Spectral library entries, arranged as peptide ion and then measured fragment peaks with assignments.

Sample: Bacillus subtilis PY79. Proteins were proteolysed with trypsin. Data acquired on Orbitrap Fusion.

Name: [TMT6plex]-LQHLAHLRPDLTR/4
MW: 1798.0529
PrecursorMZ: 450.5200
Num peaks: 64
110.072 86 imm H
112.088 3 imm R-NH3
115.087 2
158.093 4 y1-NH3
166.062 3
175.120 19 y1
176.160 3
181.109 5 int(AH-CO)
192.077 5
209.104 18 int(AH)
213.088 2 int(PD)
223.156 8 int(HL-CO)
230.171 20 tag ion
248.182 19
251.151 8 int(HL)
253.167 4
259.141 4 y2-NH3
259.268 36
276.168 3 y2
296.177 3 b3-NH3++
310.170 4
315.260 13 a1
322.188 11 int(HLA)
343.255 39 b1
360.282 12
376.277 5
389.252 28 y3
390.226 3
443.319 14 a2
461.263 3
471.314 100 b2
478.290 4 int(AHLR)
482.274 4 int(LRPD)
489.361 5
563.351 11
564.384 2
580.378 33 a3
583.321 3 y5-H2O
584.306 3 y5-NH3
601.333 29 y5
608.373 44 b3
618.385 3
619.333 6
690.370 15
697.401 3 b10-NH3++
715.414 2
721.459 4 b4
740.408 9 y6-NH3
792.494 5 b5
803.454 12
810.484 7
853.491 19 y7-NH3
860.581 2
870.518 14 y7
947.542 4
990.553 17 y8-NH3
997.642 4
1007.573 35 y8
1025.637 5
1034.590 2
1061.589 6 y9-NH3
1078.615 60 y9
1191.699 32 y10
1328.761 4 y11
Conf.: very strong, 99%

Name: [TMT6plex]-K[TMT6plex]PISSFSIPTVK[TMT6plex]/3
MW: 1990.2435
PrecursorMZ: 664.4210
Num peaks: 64
120.081 3 imm F
171.113 4 int(PT-CO)
176.160 3
178.233 6
181.097 2 int(PT-H2O)
183.149 2
188.160 2
199.108 4 int(PT)
230.171 24 tag ion
248.181 15
259.269 73
280.166 2
376.277 28 y1
399.789 2
428.806 3
429.305 7
430.302 4
443.305 3
472.824 2
475.346 24 y2
486.821 4
494.513 2
515.320 2
516.319 4
559.435 13 a1
560.356 10
576.394 24 y3
581.878 3
586.379 4
587.430 35 b1
589.874 4
594.867 9
603.872 10
646.417 2
650.907 2 b8-H2O++
651.409 4
655.436 3 y4-H2O
660.416 2
673.447 100 y4
769.575 10 a3
786.527 3 y5
797.567 8 b3
873.564 4 y6
884.602 10 b4
943.636 11 a5
953.617 9 b5-H2O
971.633 39 b5
1020.622 2
1029.595 2
1047.607 2
1090.710 39 a6
1100.689 5 b6-H2O
1118.703 41 b6
1169.695 2
1175.725 5
1177.737 31 a7
1187.722 52 b7-H2O
1205.734 87 b7
1272.815 3
1290.817 7 a8
1318.821 5 b8
1405.830 2
1834.131 8
1991.256 11 p
Conf.: very strong, 99%